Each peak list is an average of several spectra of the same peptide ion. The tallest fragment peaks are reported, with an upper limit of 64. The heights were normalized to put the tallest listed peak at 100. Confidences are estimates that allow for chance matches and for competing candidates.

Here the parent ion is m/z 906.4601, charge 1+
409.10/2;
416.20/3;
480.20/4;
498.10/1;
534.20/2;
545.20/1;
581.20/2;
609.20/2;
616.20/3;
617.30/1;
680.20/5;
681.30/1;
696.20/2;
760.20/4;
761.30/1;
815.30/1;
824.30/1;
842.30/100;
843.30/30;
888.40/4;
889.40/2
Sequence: LIAEAM[Oxidation]DK [fairly high, 90%]
Share of listed intensity explained: 6%
Cleavages seen: 1 of 7
Protein match: Chaperonin GroEL (groEL, P0A6F5)
Position in protein: 161-168
Organism: Escherichia coli
Order not shown by the fragments: A3-K8
Labelled peaks:
ion	m/z
y6	680.20
y6 13C	681.30
parent-H2O	888.40

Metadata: Sample from Escherichia coli. MS/MS fragmentation: CID. Expect fragment mass errors of up to 0.5 m/z.